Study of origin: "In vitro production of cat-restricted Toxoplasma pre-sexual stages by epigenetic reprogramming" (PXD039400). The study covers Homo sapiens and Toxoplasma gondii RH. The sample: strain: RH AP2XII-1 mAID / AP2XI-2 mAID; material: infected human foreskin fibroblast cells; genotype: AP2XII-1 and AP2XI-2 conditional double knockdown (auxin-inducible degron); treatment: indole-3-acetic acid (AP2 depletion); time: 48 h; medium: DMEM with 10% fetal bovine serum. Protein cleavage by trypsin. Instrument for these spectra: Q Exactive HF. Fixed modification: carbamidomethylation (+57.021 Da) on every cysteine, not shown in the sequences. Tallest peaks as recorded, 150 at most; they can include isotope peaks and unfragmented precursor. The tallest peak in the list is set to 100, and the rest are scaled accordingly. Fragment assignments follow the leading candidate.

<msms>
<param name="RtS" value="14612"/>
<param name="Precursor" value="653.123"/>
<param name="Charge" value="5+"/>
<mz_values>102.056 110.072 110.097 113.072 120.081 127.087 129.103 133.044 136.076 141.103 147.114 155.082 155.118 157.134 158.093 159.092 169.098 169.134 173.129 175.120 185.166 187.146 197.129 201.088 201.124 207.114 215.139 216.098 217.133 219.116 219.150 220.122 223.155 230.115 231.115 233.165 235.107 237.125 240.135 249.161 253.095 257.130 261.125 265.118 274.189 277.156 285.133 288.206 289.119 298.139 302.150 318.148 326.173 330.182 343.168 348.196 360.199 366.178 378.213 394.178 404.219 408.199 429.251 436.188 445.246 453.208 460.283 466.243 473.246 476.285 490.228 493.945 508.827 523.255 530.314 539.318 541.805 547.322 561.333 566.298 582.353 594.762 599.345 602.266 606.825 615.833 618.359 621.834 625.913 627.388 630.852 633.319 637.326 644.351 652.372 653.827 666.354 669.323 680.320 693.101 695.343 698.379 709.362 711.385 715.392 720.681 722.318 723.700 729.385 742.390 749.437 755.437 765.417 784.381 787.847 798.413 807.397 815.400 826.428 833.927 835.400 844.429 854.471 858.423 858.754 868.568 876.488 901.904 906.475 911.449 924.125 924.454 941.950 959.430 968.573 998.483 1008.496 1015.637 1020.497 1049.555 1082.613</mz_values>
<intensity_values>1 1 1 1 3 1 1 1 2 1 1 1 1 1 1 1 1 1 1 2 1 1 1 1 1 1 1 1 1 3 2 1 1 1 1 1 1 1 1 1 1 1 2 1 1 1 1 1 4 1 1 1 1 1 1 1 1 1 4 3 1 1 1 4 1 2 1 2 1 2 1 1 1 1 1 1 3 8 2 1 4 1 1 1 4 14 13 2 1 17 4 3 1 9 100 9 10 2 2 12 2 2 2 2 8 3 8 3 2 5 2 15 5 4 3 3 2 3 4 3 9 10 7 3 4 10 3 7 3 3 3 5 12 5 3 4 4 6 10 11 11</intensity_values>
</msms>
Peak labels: 102.056 (imm E), 110.072 (imm H), 120.081 (imm F), 158.093 (y1-NH3), 175.120 (y1), 219.116 (a2), 220.122 (a2 13C), 230.115 (int. AAS), 288.206 (y2), 326.173 (int. PVE), 330.182 (b3-CH4SO), 366.178 (int. HID), 378.213 (y7 2+), 394.178 (b3), 429.251 (b4-CH4SO), 476.285 (y4), 493.945 (y13 3+), 541.805 (y10 2+), 547.322 (y5), 618.359 (y6), 669.323 (b11 2+), 815.400 (y21 3+), 858.423 (y22 3+), 858.754 (y22 3+ 13C), 1020.497 (y18 2+), 1082.613 (y10)
Peptide matches:
  M[+15.9949]VFVPVEFEKDDDTNFHIDLVHAASTLR [0.90]
Modifications: oxidation on M1 | Bonds covered: 13 of 27 | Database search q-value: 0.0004 | Precursor neutral mass: 3260.579 Da | Residues whose order the peaks leave open: M1-F3, V4-V6, F8-K10, D12-N15, F16-I18, D19-V21, S25-T26